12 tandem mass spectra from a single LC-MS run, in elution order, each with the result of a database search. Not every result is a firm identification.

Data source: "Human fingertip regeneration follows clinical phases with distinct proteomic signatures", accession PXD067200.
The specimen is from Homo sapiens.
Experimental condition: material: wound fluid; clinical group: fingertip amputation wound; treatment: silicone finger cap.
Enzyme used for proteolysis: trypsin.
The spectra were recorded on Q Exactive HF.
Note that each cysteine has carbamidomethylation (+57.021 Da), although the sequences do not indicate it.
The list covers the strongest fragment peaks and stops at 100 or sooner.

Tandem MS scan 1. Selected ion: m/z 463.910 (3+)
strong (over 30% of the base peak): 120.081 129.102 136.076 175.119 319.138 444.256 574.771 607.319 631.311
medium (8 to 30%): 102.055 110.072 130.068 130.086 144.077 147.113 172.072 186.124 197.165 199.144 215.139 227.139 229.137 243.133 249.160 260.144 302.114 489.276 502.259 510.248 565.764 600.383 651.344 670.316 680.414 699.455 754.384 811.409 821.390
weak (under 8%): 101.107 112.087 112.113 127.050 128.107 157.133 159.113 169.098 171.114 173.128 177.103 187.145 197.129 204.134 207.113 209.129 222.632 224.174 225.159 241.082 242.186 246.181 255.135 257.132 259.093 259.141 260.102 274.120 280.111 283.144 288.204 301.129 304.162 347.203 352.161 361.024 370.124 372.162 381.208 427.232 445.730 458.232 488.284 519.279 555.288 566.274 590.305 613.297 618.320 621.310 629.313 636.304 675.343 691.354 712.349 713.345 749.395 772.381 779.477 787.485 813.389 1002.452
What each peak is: y1 +R 175.119, y4 +GMR 519.279, y4(2+) 260.144, y6(2+) +LE 381.208, y7(2+) +E 445.730, y8(2+) +E 510.248, y9(2+) +E 574.771, y10(2+) +L 631.311, b2 +KL 242.186, b5 +EEE 629.313, y4-17 502.259, y9-18(2+) 565.764, b2-18 224.174, b2-17 225.159, a1 101.107, prec-17(3+) 458.232, imm. E 102.055, imm. R-17 112.087
Interpretation: KLEEELEGMRR 99%
Formula: C57H100N18O20S | Matched intensity: 21% | Bonds covered: 7 of 10 | Measured neutral mass: 1388.708 Da | Residues the ladder does not order: L6-E7, G8-R10
Probably mixed in: NGFYPATR, 2+, precursor 463.23. Ions: b2 172.072, b3 319.138, y3 347.203, y4 444.256, y5 607.319, y6 754.384, y7 811.409

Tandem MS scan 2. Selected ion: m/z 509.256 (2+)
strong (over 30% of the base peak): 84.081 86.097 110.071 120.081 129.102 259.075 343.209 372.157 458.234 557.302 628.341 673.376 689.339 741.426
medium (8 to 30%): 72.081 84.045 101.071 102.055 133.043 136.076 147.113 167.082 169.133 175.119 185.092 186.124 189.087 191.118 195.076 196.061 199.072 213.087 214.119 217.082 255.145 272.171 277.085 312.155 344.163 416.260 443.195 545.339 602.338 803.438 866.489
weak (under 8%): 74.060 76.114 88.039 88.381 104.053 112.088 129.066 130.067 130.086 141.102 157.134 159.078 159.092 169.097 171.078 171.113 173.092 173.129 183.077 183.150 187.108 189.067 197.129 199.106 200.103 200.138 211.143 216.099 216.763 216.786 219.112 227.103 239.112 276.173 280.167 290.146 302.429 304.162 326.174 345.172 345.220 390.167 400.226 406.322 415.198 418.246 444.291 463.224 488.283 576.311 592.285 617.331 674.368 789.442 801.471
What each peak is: y1 +R 175.119, y2 +P 272.171, y3 +A 343.209, y4 +D 458.234, y5 +V 557.302, y6 +A 628.341, y7 +L 741.426, b2 +EM[+15.9949] 277.085, b3 +L 390.167, y2-17 255.145, b2-64 213.087, b2-18 259.075, b3-18 372.157, b4-18 443.195, a1 102.055, imm. V 72.081, imm. E-18 84.045, imm. L/I 86.097, imm. D 88.039, imm. M 104.053, imm. R-17 112.088
Interpretation: EM[+15.9949]LAVDAPR 99%
Formula: C42H72N12O15S | Matched intensity: 42% | Bonds covered: 7 of 8 | Measured neutral mass: 1016.497 Da | Residues the ladder does not order: E1-M2

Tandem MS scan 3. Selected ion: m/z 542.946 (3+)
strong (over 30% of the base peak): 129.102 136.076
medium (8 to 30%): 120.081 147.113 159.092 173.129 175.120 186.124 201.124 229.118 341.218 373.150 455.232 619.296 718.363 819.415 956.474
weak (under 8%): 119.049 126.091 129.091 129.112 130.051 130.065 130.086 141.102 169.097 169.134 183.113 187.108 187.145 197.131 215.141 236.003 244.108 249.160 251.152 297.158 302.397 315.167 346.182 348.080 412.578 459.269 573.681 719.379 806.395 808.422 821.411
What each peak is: y1 +R 175.120, y3 +NG 346.182, y4 +I 459.269, y5 +C 619.296, y6 +V 718.363, y7 +T 819.415, y8 +H 956.474, b2 +GK 186.124, b3 +E 315.167, b7 808.422, b8(2+) +T 455.232, b2-17 169.097, b3-18 297.158, internal-EGW 373.150, imm. R 129.112, imm. W 159.092
Interpretation: GKEGWIHTVCINGR 99%
Formula: C70H111N23O20S | Matched intensity: 37% | Bonds covered: 9 of 13 | Measured neutral mass: 1625.816 Da | Residues the ladder does not order: G1-K2, G4-I6, N12-G13

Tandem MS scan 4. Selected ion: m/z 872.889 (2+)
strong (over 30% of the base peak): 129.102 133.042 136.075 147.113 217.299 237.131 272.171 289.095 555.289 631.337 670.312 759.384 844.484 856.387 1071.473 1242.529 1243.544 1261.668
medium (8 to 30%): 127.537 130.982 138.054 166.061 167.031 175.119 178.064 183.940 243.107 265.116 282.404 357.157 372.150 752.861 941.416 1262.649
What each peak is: y1 +R 175.119, y2 +P 272.171, y5 +GPE 555.289, y6 +D 670.312, y7 +W 856.387, y9 +SQ 1071.473, y11 +GN 1242.529, b3-18 357.157, imm. C(cam) 133.042
Interpretation: LTCQGNSQWDGPEPR 99%
Formula: C72H109N23O26S | Matched intensity: 35% | Bonds covered: 7 of 14 | Measured neutral mass: 1743.763 Da | Residues the ladder does not order: L1-Q4, G5-N6, S7-Q8, G11-E13

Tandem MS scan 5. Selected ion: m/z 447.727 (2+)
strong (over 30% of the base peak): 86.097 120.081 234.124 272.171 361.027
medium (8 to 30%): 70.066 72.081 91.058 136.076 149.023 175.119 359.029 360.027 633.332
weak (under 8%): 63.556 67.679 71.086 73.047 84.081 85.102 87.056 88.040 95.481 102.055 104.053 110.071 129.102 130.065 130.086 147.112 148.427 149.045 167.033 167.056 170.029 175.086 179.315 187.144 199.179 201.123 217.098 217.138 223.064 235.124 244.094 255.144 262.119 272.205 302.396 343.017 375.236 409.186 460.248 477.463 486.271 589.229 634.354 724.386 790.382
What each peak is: y1 +R 175.119, y2 +P 272.171, y4 +VD 486.271, y5 +F 633.332, b3 +GFG 262.119, b4 +F 409.186, y2-17 255.144, y4-17(2+) 235.124, a3 234.124, imm. P 70.066, imm. V 72.081, imm. D 88.040, imm. F 120.081
Interpretation: GFGFVDPR 95%
Formula: C42H59N11O11 | Matched intensity: 43% | Bonds covered: 4 of 7 | Measured neutral mass: 893.439 Da | Residues the ladder does not order: G1-G3, V5-D6

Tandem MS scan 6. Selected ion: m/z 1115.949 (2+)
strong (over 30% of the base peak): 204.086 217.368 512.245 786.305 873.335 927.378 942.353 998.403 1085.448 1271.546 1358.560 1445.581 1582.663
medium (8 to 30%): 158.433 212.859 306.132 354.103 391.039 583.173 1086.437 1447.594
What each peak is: y4 512.245, y8 927.378, y10 +SA 1085.448, y12 +SW 1358.560, y13 +S 1445.581, y14 +H 1582.663, b7 786.305, b8 +S 873.335, b9-18 942.353
Interpretation: [-17.0265]-QESSFSHSSWSAGENDSYSR 90%
Formula: C93H127N27O38 | Matched intensity: 59% | Bonds covered: 6 of 19 | Measured neutral mass: 2229.883 Da | Residues the ladder does not order: Q1-S6, S9-W10, S11-A12, G13-D16, S17-R20

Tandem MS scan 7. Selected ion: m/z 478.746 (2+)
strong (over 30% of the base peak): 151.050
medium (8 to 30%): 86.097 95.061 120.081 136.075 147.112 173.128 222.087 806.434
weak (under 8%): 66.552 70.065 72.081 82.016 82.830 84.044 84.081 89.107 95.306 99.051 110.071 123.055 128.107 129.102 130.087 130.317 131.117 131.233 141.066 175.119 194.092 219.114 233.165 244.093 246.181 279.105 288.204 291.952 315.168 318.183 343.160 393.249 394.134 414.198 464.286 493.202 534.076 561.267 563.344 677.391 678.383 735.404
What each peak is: no ion series assigned
Interpretation: not identified
Measured neutral mass: 955.477 Da

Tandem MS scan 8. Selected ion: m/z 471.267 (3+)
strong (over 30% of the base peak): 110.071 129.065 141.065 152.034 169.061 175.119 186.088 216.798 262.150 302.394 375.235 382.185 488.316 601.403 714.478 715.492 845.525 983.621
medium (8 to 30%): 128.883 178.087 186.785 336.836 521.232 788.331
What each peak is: y1 +R 175.119, y2 +S 262.150, y3 +L 375.235, y4 +L 488.316, y5 +L 601.403, y6 +L 714.478, y7 +M 845.525, b2 +GQ 186.088, b2-17 169.061, internal-PFH 382.185, imm. H 110.071
Interpretation: GQPFHMLLLLSR 99%
Formula: C65H106N18O15S | Matched intensity: 57% | Bonds covered: 8 of 11 | Measured neutral mass: 1410.779 Da | Residues the ladder does not order: G1-Q2, P3-H5

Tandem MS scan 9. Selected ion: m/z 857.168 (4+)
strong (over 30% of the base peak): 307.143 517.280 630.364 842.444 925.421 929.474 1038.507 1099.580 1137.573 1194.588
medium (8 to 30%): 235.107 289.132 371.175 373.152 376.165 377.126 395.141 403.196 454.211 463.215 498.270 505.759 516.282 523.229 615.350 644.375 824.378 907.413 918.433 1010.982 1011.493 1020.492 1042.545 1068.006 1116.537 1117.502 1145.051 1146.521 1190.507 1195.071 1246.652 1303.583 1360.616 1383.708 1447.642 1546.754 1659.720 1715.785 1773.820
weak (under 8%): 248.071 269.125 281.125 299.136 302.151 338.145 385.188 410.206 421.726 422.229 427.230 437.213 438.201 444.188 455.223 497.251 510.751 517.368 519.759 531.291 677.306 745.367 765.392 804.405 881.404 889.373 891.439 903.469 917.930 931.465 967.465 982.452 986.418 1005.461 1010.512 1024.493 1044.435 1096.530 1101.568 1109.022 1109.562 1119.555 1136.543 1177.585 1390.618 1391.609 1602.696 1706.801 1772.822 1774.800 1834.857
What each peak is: y2 +CK 307.143, y4 +PI 517.280, y5 +L 630.364, y7 +PD 842.444, y7(2+) 421.726, y8 +S 929.474, y10 +GL 1099.580, y11 +F 1246.652, y12 +H 1383.708, y14 +CY 1706.801, y15 +Q 1834.857, y15(2+) 917.930, y16(2+) +V 967.465, y17(2+) +S 1010.982, y18(2+) +N 1068.006, y19(2+) +P 1116.537, y20(2+) +G 1145.051, b2 +FS 235.107, b3 +C 395.141, b4 +K 523.229, b6 +PG 677.306, b7 +F 824.378, b8 +T 925.421, b8(2+) 463.215, b9 +I 1038.507, b9(2+) 519.759, b10 +V 1137.573, b11 +G 1194.588, y2-18 289.132, y3-17 403.196, b3-18 377.126, b8-18 907.413, b8-18(2+) 454.211, b9-18 1020.492, b9-18(2+) 510.751, b10-18 1119.555, a9 1010.512, internal-SC 248.071, internal-GPN 269.125, internal-PNS-18 281.125, internal-PNS 299.136, internal-PGF 302.151, internal-PIC 371.175, internal-SCK 376.165, internal-PGFTI 516.282, internal-PGFTIV 615.350, y15(2+)+i 918.433
Interpretation: FSCKPGFTIVGPNSVQCYHFGLSPDLPICK 99%
Formula: C155H233N39O43S3 | Matched intensity: 70% | Bonds covered: 22 of 29 | Measured neutral mass: 3424.643 Da | Residues the ladder does not order: F1-S2, P5-G6, C17-Y18, G21-L22, P24-D25, P27-I28, C29-K30

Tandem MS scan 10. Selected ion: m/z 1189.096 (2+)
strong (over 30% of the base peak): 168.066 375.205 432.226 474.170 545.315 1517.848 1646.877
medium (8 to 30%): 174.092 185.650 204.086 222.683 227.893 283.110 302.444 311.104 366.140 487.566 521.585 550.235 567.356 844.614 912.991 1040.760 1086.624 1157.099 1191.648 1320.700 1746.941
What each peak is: y3 +PMK 375.205, y4 +G 432.226, y5 +I 545.315, y11 1191.648, y14 +PTK 1517.848, y15 +E 1646.877, b2 +M[+15.9949]Y 311.104, b3 +Y 474.170, a2 283.110, prec-64(2+) 1157.099
Interpretation: M[+15.9949]YYSAVEPTKDIFTGLIGPMK 90%
Formula: C109H169N23O32S2 | Matched intensity: 56% | Bonds covered: 8 of 20 | Measured neutral mass: 2376.177 Da | Residues the ladder does not order: M1-Y2, S4-V6, P8-K10, D11-L16, P19-K21

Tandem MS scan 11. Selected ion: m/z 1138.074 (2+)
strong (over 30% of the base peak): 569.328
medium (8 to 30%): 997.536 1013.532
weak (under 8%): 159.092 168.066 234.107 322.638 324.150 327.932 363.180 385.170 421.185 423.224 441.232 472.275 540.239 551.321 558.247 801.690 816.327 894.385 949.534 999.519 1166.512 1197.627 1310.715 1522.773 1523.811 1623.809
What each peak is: y4 472.275, y5 +P 569.328, y9 997.536, b7 558.247, y5-18 551.321, b7-18 540.239, internal-PPEV 423.224
Interpretation: GTEAAGAM[+15.9949]FLEAIPMSIPPEVK 60%; else another sequence or form 40%
Measured neutral mass: 2274.133 Da

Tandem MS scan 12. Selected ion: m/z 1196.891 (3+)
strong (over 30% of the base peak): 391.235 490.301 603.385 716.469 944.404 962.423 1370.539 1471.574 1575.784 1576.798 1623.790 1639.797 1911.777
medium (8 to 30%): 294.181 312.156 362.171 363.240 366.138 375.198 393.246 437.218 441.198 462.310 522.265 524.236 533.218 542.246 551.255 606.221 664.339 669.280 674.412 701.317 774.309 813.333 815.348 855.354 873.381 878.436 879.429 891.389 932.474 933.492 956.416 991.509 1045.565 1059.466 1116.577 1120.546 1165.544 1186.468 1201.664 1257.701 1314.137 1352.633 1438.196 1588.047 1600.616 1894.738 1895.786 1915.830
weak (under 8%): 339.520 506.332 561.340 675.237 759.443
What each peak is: y4 375.198, y5 +F 522.265, y7 +CM 813.333, y10 +EED 1186.468, y12 +PS 1370.539, y13 +T 1471.574, y14 +E 1600.616, y17 +PDV 1911.777, y24(2+) 1314.137, b6 606.221, b9 +SVV 891.389, b10 +A 962.423, b11 +P 1059.466, b14 +PPV 1352.633, y17-17 1894.738, b7-18 675.237, b8-18 774.309, b9-18 873.381, b10-18 944.404, internal-PPV 294.181, internal-PDV 312.156, internal-PPPV 391.235, internal-PPVV 393.246, internal-PDVE 441.198, internal-PPPVV 490.301, internal-PPVVL 506.332, internal-PDVET 542.246, internal-PPPVVL 603.385
Interpretation: CSGTEASVVAPPPVVLLPDVETPSEEDCMFGNGK 90%
Formula: C153H242N38O55S3 | Matched intensity: 59% | Bonds covered: 13 of 33 | Measured neutral mass: 3587.651 Da | Residues the ladder does not order: C1-A6, S7-V9, P12-V14, V15-L17, P18-V20, P23-S24, E25-D27, C28-M29, G31-K34